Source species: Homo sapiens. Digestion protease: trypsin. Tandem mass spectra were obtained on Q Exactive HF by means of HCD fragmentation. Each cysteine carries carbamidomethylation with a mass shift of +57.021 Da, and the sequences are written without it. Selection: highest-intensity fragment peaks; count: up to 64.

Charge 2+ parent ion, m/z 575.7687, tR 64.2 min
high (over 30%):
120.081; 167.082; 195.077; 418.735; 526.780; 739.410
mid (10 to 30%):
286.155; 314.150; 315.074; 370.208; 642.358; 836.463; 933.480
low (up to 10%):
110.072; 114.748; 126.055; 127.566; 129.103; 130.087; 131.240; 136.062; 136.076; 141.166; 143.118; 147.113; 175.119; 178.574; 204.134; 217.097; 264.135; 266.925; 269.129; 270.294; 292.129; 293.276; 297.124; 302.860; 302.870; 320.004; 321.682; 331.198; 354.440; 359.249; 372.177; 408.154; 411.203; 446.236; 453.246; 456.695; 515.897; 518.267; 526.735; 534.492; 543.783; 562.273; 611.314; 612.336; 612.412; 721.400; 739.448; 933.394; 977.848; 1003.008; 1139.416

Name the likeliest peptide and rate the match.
{"FS[Phospho]PPPVGGQGK": "99%"}

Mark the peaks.
120.08 (Imm-F), 129.10 (y1-H2O+), 130.09 (y1-NH3+), 147.11 (y1+), 204.13 (y2+), 217.10 (b2-H3PO4+), 314.15 (b3-H3PO4+), 315.07 (b2+), 321.68 (y7++), 370.21 (y8++), 411.20 (b4-H3PO4+), 418.74 (y9++), 446.24 (y5+), 453.25 (y10-H3PO4++), 526.78 (precursor-H3PO4++), 642.36 (y7+), 739.41 (y8+), 836.46 (y9+)

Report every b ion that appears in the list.
b2.

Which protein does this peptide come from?
Protein TANC2 (TANC2, Q9HCD6), residues 1516 to 1526.